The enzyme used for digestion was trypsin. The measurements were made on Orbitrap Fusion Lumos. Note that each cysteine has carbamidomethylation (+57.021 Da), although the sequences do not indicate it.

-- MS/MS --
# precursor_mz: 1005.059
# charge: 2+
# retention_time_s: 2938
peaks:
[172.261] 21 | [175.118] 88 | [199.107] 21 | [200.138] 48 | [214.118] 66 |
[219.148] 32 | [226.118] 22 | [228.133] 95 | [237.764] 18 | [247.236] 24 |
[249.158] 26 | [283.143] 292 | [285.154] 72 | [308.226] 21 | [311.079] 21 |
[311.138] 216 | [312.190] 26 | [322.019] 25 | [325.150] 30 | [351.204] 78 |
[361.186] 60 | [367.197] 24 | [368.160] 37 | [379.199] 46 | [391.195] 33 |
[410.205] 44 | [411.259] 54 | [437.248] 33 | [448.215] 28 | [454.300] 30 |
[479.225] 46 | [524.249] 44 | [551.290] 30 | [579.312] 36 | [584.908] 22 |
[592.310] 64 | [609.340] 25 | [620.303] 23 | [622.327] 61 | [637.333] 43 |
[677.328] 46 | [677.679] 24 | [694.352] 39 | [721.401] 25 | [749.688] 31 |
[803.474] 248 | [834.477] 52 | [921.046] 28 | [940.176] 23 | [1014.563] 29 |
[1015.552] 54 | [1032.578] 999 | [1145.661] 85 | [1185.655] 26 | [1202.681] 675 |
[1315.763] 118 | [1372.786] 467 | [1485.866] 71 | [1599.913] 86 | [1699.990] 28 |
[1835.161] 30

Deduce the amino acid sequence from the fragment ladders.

Precursor m/z 1005.059, charge 2+, neutral mass 2008.103 Da.

y series, reading in from the C-terminus, initial value water plus a proton (19.018):
y1 175.118: +156.100 = R
y3 437.248: +262.130 = a gap that could be V + Y
y4 551.290: +114.042 = N
y5 622.327: +71.037 = A
y6 721.401: +99.074 = V
y7 834.477: +113.076 = L/I
y9 1032.578: +198.101 = a gap that could be P + T
y10 1145.661: +113.083 = L/I
y11 1202.681: +57.020 = G
y12 1315.763: +113.082 = L/I
y13 1372.786: +57.023 = G
y14 1485.866: +113.080 = L/I
y15 1599.913: +114.047 = N
Gap between the last y ion and the whole peptide (MH+): 409.20 = a stretch of undetermined residues

b ions: N-terminus first, starting mass one proton (1.007):
b2 311.138: +310.131 = a gap that could be F + Y
b3 410.205: +99.067 = V
b4 524.249: +114.044 = N
b5 637.333: +113.084 = L/I
b6 694.352: +57.019 = G

Partial sequence: <gap 310.131>VNLGLGL<gap 198.101>LVAN<gap 262.130>R. Read L as L or I.

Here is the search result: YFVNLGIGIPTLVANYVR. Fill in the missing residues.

YF accounts for the 310.131 gap (calc. 310.132).
PT accounts for the 198.101 gap (calc. 198.100).
YV accounts for the 262.130 gap (calc. 262.132).
Its calculated mass is 2008.115 Da, and the precursor gives 2008.103.

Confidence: confident, 99%
Ion assignments:
175.118	y1
199.107	PT internal
200.138	NL-28 internal
214.118	VN internal
228.133	NL internal
283.143	a2
285.154	NLG internal
311.138	b2
312.190	IPT internal
361.186	FVN internal
410.205	b3
411.259	PTLV internal
437.248	y3
448.215	VANY internal
524.249	b4
551.290	y4
609.340	a5
620.303	b5-17
622.327	y5
637.333	b5
677.328	b6-17
694.352	b6
721.401	y6
834.477	y7
1014.563	y9-18
1015.552	y9-17
1032.578	y9
1145.661	y10
1185.655	y11-17
1202.681	y11
1315.763	y12
1372.786	y13
1485.866	y14
1599.913	y15